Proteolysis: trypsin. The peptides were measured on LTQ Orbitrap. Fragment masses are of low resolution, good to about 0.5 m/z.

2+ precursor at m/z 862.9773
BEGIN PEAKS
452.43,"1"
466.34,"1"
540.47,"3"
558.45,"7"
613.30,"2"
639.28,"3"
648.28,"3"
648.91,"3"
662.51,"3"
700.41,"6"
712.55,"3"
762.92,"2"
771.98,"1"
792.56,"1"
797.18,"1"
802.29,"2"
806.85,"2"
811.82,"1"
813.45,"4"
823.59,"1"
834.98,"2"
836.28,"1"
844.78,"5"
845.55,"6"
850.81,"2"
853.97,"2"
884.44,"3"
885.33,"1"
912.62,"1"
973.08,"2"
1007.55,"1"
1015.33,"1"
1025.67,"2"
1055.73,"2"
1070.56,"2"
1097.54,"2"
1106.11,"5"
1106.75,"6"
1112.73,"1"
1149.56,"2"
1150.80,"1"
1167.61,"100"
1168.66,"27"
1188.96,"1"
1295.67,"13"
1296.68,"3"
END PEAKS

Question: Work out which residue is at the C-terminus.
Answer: It is arginine (R).

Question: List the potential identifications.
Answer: LSTKKPWALSFSFGR (99%)

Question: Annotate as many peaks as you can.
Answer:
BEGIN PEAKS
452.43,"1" none
466.34,"1" none
540.47,"3" b5-H2O
558.45,"7" b5
613.30,"2" y5
639.28,"3" none
648.28,"3" y11^2
648.91,"3" none
662.51,"3" none
700.41,"6" y6
712.55,"3" y12^2
762.92,"2" y13^2
771.98,"1" none
792.56,"1" none
797.18,"1" none
802.29,"2" none
806.85,"2" none
811.82,"1" none
813.45,"4" y7
823.59,"1" none
834.98,"2" none
836.28,"1" none
844.78,"5" none
845.55,"6" none
850.81,"2" none
853.97,"2" none
884.44,"3" y8
885.33,"1" y8 iso1
912.62,"1" none
973.08,"2" none
1007.55,"1" none
1015.33,"1" none
1025.67,"2" b9
1055.73,"2" none
1070.56,"2" y9
1097.54,"2" none
1106.11,"5" none
1106.75,"6" none
1112.73,"1" none
1149.56,"2" none
1150.80,"1" none
1167.61,"100" y10
1168.66,"27" y10 iso1
1188.96,"1" none
1295.67,"13" y11
1296.68,"3" y11 iso1
END PEAKS